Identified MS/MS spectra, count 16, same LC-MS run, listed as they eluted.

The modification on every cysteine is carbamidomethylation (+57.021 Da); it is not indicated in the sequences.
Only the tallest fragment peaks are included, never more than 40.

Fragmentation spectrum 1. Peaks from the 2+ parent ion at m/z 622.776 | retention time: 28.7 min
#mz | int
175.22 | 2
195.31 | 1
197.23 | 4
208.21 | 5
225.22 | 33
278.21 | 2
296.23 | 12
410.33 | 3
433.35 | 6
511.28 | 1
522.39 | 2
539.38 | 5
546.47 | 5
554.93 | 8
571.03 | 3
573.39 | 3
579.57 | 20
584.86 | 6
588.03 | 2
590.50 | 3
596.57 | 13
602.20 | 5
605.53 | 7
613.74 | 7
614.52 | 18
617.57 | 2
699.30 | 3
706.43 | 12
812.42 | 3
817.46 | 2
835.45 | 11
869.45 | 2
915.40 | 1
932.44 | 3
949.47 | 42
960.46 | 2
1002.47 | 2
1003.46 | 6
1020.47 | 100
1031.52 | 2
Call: SHANECLGSNR
Match confidence: 0.99
Intensity explained: 77%
Annotated peaks:
1020.47 → y9+
949.47 → y8+
225.22 → b2+
579.57 → y10++
296.23 → b3+
706.43 → y6+
835.45 → y7+
433.35 → y4+
1003.46 → y9-NH3+
539.38 → b5+
546.47 → y5+
208.21 → b2-NH3+
197.23 → a2+
932.44 → y8-NH3+
410.33 → b4+
699.30 → b6+
812.42 → b7+
817.46 → y7-H2O+
1002.47 → y9-H2O+
278.21 → b3-H2O+
869.45 → b8+
175.22 → y1+

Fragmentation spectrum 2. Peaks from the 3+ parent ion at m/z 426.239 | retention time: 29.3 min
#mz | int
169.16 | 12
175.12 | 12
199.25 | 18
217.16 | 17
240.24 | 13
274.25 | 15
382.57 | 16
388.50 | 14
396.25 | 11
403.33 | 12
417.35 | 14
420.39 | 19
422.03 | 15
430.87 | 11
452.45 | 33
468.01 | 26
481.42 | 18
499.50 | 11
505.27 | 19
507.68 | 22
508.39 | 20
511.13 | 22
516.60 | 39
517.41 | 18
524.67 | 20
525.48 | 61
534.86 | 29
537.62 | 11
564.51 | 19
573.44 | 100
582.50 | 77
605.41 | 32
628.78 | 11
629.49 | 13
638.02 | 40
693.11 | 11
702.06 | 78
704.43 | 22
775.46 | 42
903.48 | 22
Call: IMEKAVSNKTR
Match confidence: 0.99
Intensity explained: 42%
Annotated peaks:
573.44 → b5+
582.50 → y10++
775.46 → y7+
516.60 → y9++
452.45 → y8++
605.41 → y5+
903.48 → y8+
704.43 → y6+
420.39 → precursor-H2O+++
217.16 → a2+
388.50 → y7++
175.12 → y1+

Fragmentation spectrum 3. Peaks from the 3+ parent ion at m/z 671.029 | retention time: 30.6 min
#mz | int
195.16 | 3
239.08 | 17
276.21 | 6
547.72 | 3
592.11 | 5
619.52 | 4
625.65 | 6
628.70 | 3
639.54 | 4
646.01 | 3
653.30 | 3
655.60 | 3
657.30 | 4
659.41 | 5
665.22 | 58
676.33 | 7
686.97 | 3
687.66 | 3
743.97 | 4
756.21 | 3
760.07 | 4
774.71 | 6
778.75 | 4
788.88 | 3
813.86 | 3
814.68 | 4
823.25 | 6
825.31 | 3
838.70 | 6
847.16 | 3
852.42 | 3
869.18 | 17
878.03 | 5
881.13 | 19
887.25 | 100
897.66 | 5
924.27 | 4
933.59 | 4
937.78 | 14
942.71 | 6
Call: HTPESSPGPKPRPASPAVAK
Match confidence: 0.90
Intensity explained: 54%
Annotated peaks:
887.25 → y18++
665.22 → precursor-H2O+++
239.08 → b2+
937.78 → y19++
897.66 → b18++
686.97 → y14++

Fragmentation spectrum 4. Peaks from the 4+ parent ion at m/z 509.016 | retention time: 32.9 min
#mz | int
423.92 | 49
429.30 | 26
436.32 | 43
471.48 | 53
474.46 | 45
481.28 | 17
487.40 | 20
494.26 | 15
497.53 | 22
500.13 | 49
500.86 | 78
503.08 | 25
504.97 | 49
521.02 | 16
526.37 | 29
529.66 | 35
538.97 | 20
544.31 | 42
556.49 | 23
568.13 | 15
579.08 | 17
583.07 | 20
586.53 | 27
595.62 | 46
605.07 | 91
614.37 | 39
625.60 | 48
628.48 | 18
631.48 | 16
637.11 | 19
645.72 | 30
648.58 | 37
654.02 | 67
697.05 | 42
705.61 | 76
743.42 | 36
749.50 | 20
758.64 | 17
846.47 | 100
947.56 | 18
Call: KQTAAGGETNQTPGAFKQAK
Match confidence: 0.90
Intensity explained: 26%
Annotated peaks:
846.47 → y8+
423.92 → y8++
595.62 → y11++
474.46 → y4+ or y9++
614.37 → b7+
743.42 → b8+
429.30 → b4+
749.50 → y7+
947.56 → y9+

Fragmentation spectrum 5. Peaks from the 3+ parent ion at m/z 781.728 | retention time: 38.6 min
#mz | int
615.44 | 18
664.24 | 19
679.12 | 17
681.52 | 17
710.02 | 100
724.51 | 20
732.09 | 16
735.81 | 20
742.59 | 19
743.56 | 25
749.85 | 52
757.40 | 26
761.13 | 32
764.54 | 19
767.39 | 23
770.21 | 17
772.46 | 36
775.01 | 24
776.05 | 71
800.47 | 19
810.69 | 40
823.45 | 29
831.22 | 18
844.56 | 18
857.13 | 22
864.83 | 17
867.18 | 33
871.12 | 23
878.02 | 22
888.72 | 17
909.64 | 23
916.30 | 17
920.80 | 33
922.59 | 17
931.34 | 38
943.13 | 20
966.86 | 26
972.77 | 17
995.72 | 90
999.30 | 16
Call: TDHGAEIVYKSPTVSGDASPRR
Match confidence: 0.90
Intensity explained: 45%
Annotated peaks:
710.02 → y20+++
995.72 → y19++
776.05 → precursor-H2O+++
749.85 → b14++
810.69 → y15++
931.34 → y17++
867.18 → y16++
761.13 → y14++
823.45 → b8+
615.44 → y12++

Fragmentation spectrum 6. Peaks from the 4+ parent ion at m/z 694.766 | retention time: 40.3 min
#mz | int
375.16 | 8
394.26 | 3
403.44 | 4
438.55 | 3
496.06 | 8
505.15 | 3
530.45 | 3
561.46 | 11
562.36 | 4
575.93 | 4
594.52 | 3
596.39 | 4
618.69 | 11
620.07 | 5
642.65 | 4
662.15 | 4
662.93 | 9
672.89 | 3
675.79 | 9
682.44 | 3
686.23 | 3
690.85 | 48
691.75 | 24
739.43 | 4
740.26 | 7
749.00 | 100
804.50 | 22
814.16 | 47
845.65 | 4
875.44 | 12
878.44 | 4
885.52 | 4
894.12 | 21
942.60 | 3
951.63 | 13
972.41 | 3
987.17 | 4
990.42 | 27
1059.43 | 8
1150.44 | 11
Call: WRCDADADCMDGSDEEDCGTRVR
Match confidence: 0.90
Intensity explained: 48%
Annotated peaks:
690.85 → y12++
814.16 → y14++
990.42 → b8+
804.50 → b6+
894.12 → y15++
951.63 → y16++
875.44 → b7+
561.46 → y9++
1150.44 → b9+
575.93 → b9++
739.43 → y13-H2O++
987.17 → y17++
972.41 → b8-H2O+

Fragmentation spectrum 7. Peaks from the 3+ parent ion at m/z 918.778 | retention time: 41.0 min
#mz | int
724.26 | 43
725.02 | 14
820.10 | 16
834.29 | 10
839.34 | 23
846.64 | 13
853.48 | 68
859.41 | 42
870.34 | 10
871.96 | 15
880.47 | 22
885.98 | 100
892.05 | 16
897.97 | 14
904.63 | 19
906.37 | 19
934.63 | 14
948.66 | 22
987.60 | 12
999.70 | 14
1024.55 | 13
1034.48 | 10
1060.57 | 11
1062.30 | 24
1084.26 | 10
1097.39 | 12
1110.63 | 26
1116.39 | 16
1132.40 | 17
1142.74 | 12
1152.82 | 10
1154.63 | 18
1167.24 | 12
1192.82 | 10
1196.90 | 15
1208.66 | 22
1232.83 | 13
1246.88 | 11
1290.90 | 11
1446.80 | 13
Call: SWAAGREERQPLQEEQPEAAAGTSR
Match confidence: 0.90
Intensity explained: 24%
Annotated peaks:
859.41 → y9+
948.66 → b16++
1154.63 → b10-NH3+
820.10 → b14++
1116.39 → y11+
1196.90 → b22++ or y22-H2O++
934.63 → y17++
987.60 → y10+
1097.39 → b19++
1290.90 → b24++
870.34 → b8-NH3+

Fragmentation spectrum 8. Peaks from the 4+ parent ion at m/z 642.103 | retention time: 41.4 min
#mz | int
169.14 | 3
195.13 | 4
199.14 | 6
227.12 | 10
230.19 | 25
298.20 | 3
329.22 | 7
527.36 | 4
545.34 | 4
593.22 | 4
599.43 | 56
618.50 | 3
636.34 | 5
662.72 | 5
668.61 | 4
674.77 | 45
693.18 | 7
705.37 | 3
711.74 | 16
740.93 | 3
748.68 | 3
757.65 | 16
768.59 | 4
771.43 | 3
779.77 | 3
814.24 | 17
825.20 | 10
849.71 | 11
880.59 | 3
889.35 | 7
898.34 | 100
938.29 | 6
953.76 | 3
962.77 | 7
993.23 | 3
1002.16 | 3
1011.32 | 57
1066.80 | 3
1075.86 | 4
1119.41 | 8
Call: TQVSEPEPAIETHTSTRKTVLIK
Match confidence: 0.90
Intensity explained: 80%
Annotated peaks:
898.34 → y16++
1011.32 → y18++
599.43 → y16+++
674.77 → y18+++
230.19 → b2+
814.24 → y14++
711.74 → y19-H2O+++
757.65 → y13++
849.71 → y15++
1119.41 → y20++
962.77 → y17++
329.22 → b3+
527.36 → b5-H2O+
545.34 → b5+
1075.86 → y19++
1002.16 → y18-H2O++
771.43 → b7+
1066.80 → y19-H2O++
748.68 → y13-H2O++
953.76 → y17-H2O++

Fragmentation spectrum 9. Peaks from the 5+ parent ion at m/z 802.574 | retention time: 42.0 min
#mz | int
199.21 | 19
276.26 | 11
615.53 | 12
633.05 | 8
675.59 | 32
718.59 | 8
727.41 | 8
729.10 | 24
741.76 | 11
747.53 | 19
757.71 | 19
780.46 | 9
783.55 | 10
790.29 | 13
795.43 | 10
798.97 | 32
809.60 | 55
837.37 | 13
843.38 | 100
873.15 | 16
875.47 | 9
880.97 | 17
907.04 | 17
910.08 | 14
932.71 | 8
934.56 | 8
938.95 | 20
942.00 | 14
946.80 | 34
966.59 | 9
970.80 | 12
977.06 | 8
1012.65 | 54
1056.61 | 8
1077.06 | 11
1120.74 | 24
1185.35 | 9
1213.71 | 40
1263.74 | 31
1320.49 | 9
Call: IISAHGCKVDNSSLTGESEPQTRSPDCTHDNPLETR
Match confidence: 0.90
Intensity explained: 63%
Annotated peaks:
843.38 → y22+++
809.60 → y21+++
1012.65 → y17++
1213.71 → y21++
798.97 → precursor-H2O^5
1263.74 → y22++
1120.74 → y19++
938.95 → y25+++
199.21 → a2+
747.53 → y19+++
880.97 → y23+++
910.08 → y24+++
615.53 → y5+
276.26 → y2+
1077.06 → y18++
966.59 → b9+
1185.35 → y20++
1320.49 → y23++
718.59 → y18+++

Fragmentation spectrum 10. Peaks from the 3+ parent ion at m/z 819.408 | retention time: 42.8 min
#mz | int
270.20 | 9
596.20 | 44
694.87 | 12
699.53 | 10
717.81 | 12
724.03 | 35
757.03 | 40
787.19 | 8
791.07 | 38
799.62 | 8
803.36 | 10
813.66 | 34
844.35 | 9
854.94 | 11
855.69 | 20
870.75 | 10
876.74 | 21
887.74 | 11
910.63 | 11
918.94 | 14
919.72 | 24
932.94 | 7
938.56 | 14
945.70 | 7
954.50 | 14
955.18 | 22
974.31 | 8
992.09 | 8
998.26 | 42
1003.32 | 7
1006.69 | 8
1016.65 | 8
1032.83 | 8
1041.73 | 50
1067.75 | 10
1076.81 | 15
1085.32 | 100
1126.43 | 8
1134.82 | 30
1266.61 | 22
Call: STVSSSAQKFQDLGTRTSESPSR
Match confidence: 0.99
Intensity explained: 70%
Annotated peaks:
1085.32 → y20++
1041.73 → y19++
596.20 → y11++
998.26 → y18++
757.03 → y21+++
791.07 → y14++
724.03 → y20+++
813.66 → precursor-H2O+++
1134.82 → y21++
919.72 → y8+
1266.61 → b12+
876.74 → b9+
954.50 → y17++
717.81 → y13++
854.94 → y15++
270.20 → b3-H2O+
1032.83 → y19-H2O++
932.94 → b18-H2O++
945.70 → y17-H2O++

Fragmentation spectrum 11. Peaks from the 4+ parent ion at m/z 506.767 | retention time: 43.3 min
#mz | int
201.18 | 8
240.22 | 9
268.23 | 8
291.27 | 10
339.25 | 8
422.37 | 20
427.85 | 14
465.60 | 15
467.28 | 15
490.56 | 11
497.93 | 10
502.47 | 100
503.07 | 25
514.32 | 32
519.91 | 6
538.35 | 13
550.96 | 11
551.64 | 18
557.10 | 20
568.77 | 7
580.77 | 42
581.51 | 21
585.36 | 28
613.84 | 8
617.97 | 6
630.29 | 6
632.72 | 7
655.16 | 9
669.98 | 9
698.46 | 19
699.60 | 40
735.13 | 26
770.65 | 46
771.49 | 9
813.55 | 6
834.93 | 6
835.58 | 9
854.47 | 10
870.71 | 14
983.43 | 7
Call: QGVAEAAGKTKEGVLYMGSK
Match confidence: 0.99
Intensity explained: 70%
Annotated peaks:
502.47 → precursor-H2O++++
770.65 → y15++
580.77 → y17+++
699.60 → y13++
514.32 → y15+++
585.36 → y5+
735.13 → y14++
422.37 → y4+
698.46 → y6+
467.28 → b5-H2O+
870.71 → y17++
427.85 → y8++
538.35 → b6-H2O+
490.56 → y14+++
854.47 → y8+
291.27 → y3+
655.16 → b14-H2O++
339.25 → b4-NH3+
268.23 → b3-NH3+
983.43 → y9+
632.72 → y19+++
834.93 → y16++

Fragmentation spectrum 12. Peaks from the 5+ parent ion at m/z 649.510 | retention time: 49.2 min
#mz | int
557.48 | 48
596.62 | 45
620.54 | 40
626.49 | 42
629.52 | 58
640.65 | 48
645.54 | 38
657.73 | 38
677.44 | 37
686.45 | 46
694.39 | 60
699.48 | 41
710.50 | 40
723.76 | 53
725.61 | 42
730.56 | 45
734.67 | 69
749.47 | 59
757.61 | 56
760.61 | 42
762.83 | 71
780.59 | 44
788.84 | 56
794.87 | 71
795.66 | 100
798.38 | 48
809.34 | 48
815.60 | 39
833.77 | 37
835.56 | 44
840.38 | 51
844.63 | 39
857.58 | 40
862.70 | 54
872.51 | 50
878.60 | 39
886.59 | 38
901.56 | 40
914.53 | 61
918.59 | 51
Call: VSSSCLDLPDSTEEKGAPIETLGYHHASSR
Match confidence: 0.90
Intensity explained: 16%
Annotated peaks:
914.53 → y8+
694.39 → y6+
749.47 → b7+
862.70 → y16++ or b8+
557.48 → y5+
857.58 → y7+

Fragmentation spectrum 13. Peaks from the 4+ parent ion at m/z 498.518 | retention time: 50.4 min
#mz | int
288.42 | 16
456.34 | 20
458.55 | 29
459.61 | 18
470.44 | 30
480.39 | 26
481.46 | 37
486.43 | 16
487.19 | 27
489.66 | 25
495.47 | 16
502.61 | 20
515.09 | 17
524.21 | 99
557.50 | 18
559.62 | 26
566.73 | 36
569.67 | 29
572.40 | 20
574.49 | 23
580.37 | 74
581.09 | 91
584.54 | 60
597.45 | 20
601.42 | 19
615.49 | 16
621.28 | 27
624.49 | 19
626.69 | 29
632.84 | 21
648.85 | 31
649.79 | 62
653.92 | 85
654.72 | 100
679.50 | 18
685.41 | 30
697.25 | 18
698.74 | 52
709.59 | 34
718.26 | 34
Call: IKEDAQFLERTSDAVIR
Match confidence: 0.99
Intensity explained: 24%
Annotated peaks:
524.21 → y9++
653.92 → y11++
580.37 → y10++
718.26 → y12++
685.41 → b6+
486.43 → b4+

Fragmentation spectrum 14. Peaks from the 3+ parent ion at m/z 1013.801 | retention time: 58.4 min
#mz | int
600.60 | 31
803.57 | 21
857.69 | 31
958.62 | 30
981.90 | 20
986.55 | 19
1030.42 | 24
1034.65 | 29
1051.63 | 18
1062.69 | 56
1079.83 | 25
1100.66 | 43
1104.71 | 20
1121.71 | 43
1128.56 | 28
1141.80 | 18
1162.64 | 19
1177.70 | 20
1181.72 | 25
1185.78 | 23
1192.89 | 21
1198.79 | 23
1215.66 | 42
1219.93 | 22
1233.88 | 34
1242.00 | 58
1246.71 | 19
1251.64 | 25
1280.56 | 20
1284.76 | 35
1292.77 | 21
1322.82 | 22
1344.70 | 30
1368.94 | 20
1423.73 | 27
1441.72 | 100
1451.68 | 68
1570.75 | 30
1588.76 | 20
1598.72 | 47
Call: SLAESEMRSAPYEFPEDSPIEQLEER
Match confidence: 0.90
Intensity explained: 43%
Annotated peaks:
1441.72 → y12+
1451.68 → b13+
1062.69 → b19++
1598.72 → b14+
1100.66 → y9+
1215.66 → y10+
1344.70 → y11+
1034.65 → a10+
1423.73 → y12-H2O+
1322.82 → b12+
803.57 → y6+
1368.94 → b24++
1588.76 → y13+

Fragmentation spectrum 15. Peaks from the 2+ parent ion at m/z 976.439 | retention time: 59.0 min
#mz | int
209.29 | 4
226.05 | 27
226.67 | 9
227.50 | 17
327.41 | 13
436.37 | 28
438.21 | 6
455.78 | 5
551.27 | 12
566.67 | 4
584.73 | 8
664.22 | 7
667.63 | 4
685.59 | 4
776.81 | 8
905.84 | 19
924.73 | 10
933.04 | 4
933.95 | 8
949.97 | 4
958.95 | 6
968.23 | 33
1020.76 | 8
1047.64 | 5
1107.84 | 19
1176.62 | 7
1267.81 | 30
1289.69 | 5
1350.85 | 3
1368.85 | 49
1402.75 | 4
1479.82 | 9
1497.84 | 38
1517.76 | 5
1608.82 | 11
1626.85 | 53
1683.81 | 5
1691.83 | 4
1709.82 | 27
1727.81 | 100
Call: SHTEETCSDELIDFLR
Match confidence: 0.99
Intensity explained: 68%
Annotated peaks:
1727.81 → y14+
1626.85 → y13+
1368.85 → y11+
1497.84 → y12+
1267.81 → y10+
1709.82 → y14-H2O+
905.84 → y7+
1107.84 → y9+
1608.82 → y13-H2O+
1479.82 → y12-H2O+
776.81 → y6+
1020.76 → y8+
584.73 → b5+
1176.62 → b10+
1517.76 → b13+
1289.69 → b11+
1047.64 → b9+
667.63 → b6-H2O+
933.04 → y15++
1402.75 → b12+
685.59 → b6+
1350.85 → y11-H2O+

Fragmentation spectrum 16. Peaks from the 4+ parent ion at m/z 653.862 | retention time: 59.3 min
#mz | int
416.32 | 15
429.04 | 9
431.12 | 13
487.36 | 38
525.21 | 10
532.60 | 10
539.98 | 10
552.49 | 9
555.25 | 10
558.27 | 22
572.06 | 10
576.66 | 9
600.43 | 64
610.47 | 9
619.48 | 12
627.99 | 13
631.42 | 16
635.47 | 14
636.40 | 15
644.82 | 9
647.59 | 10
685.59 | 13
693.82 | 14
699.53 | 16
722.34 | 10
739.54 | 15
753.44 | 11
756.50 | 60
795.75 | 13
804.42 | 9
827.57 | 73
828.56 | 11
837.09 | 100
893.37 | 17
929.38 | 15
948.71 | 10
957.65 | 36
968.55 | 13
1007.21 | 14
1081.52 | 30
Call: EKTKVIESTQELGNDLAGVIALQR
Match confidence: 0.90
Intensity explained: 62%
Annotated peaks:
837.09 → b15++
827.57 → y8+
600.43 → y5+
756.50 → y7+
487.36 → y4+ or b4+
957.65 → y18++ or b18++
893.37 → y17++ or b16++
699.53 → y6+ or b6+
739.54 → y7-NH3+
416.32 → y3+
929.38 → b17++
693.82 → b12++
1007.21 → b19++
948.71 → b18-H2O++ or y18-H2O++
722.34 → b13++

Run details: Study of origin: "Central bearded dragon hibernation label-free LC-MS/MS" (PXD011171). The material is from Pogona vitticeps. The study profiles transcriptome and proteome changes across the hibernation season in a reptile, the central bearded dragon. Brain, heart and skeletal muscle were taken from three male animals per time point; proteomics compared late hibernation with 2 months post-arousal using label-free quantification. Protein cleavage by trypsin. The mass spectrometer used for acquisition was Orbitrap Fusion Lumos. The fragment scans are low resolution (about ±0.5 m/z).